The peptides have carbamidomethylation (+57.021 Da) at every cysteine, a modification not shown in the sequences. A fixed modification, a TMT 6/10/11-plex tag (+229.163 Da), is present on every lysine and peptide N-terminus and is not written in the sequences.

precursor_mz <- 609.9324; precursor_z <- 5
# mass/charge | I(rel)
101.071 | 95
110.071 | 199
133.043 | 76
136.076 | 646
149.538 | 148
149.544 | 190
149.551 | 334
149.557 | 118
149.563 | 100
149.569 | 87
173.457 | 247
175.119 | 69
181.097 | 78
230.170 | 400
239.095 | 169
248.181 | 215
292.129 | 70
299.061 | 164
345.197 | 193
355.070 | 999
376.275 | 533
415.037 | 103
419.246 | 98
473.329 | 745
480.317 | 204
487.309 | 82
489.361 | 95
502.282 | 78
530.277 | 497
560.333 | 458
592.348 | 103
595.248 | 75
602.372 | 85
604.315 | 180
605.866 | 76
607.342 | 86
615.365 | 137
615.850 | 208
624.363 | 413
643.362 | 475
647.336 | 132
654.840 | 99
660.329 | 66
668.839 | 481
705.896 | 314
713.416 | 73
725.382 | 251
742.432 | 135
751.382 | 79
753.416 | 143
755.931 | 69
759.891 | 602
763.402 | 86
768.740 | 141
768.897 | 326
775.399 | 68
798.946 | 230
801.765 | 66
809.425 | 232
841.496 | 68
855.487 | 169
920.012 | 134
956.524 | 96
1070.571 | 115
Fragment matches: 376.275 [y1], 473.329 [y2], 602.372 [y3], 480.317 [y4++], 560.333 [y5++], 624.363 [y6++], 705.896 [y7++], 798.946 [y9++], 855.487 [y10++], 920.012 [y11++], 768.740 [y15+++], 801.765 [y16+++], 345.197 [b1], 530.277 [b3], 643.362 [b4], 742.432 [b5], 841.496 [b6], 956.524 [b7], 1070.571 [b8], 604.315 [b9++], 668.839 [b10++], 725.382 [b11++], 768.897 [b12++], 615.850 [y6-NH3++], 660.329 [b10-NH3++], 759.891 [b12-H2O++], 809.425 [b13-H2O++], 502.282 [a3], 615.365 [a4], 292.129 [YQ internal], 487.309 [KE internal], 647.336 [CKE internal], 775.399 [QCKE internal], 101.071 [imm Q], 110.071 [imm H], 133.043 [imm C(cam)], 136.076 [imm Y], 230.170 [intact tag]
Sequence: N[+0.9840]GQLVVDNHEISVYQCKEPK [99%]
Molecular formula: C125[13C]12H220N31[15N]3O41S
Calculated monoisotopic mass: 3044.6210 Da
Mass error: +1.5 ppm
Backbone bonds with an ion: 18 of 19
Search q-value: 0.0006
Protein's organism: Homo sapiens
Stretches of unproven order: G2-Q3

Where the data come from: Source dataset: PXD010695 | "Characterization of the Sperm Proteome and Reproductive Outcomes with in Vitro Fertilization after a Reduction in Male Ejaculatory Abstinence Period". The analysed material came from Homo sapiens. Recorded for this sample: material: sperm from semen; clinical group: normal. Digestion of the proteins employed trypsin. Instrument = Orbitrap Fusion; fragmentation = HCD.